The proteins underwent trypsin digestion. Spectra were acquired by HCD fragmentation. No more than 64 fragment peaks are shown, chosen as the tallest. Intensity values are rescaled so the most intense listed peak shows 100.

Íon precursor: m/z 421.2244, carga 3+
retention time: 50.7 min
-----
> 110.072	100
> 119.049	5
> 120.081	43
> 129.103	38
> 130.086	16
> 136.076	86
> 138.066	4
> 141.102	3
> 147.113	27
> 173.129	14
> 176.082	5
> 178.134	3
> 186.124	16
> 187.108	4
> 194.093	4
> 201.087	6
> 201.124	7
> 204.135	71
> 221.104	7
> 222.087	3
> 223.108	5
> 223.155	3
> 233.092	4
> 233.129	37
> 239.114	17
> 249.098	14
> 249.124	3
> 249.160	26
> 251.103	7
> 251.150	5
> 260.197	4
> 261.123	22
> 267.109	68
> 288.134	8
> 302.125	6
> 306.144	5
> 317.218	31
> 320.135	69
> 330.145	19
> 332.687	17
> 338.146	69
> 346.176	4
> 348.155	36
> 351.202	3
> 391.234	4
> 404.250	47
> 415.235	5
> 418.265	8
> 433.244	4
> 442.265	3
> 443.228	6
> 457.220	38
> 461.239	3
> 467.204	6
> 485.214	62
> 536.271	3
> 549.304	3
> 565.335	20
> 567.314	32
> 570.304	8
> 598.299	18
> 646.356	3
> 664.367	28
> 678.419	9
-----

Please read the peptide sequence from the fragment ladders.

Since the precursor at m/z 421.2244 has charge 3+, its neutral mass is 1260.651 Da.

Beginning at water plus a proton (19.018), read the y ions from the C-terminus:
y1 147.113: +128.095 = K
y2 204.135: +57.022 = G
y3 317.218: +113.083 = L/I
y4 404.250: +87.032 = S
y5 567.314: +163.064 = Y
y6 664.367: +97.053 = P
From the last y ion to the intact peptide (MH+): 597.29 = unidentified residues

b series, N-terminal end first, starting from the mass of a proton (1.007):
b2 267.109: +266.102 = perhaps E + H (order unknown)
b3 338.146: +71.037 = A
b4 485.214: +147.068 = F
b5 598.299: +113.085 = L/I

Together the steps give [gap 266.102]AFLPYSLGK, with each open stretch written as its mass. Read L as L or I.

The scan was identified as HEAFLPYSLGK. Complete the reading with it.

The gap of 266.102 is HE, calculated 266.102.
Whole peptide: calculated 1260.650 Da, measured 1260.651.

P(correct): 0.99
Labelled peaks: y1 +K at 147.11; y2 +G at 204.14; y3 +L at 317.22; y4 +S at 404.25; y5 +Y at 567.31; y6 +P at 664.37; y6 2+ at 332.69; b2 +HE at 267.11; b3 +A at 338.15; b4 +F at 485.21; b5 +L at 598.30; y1-H2O at 129.10; y1-NH3 at 130.09; y2-H2O at 186.12; y2-NH3 at 187.11; y5-H2O at 549.30; y6-H2O at 646.36; b2-H2O at 249.10; b3-H2O at 320.14; b4-H2O at 467.20; a2 at 239.11; a4 at 457.22; a5 at 570.30; internal-SL-CO at 173.13; internal-EA at 201.09; internal-SL at 201.12; internal-YS-CO at 223.11; internal-YS-H2O at 233.09; internal-PY-CO at 233.13; internal-YS at 251.10; internal-PY at 261.12; internal-EAF-H2O at 330.15; internal-EAF at 348.16; internal-EAFL at 461.24; imm(H) at 110.07; imm(F) at 120.08; imm(Y) at 136.08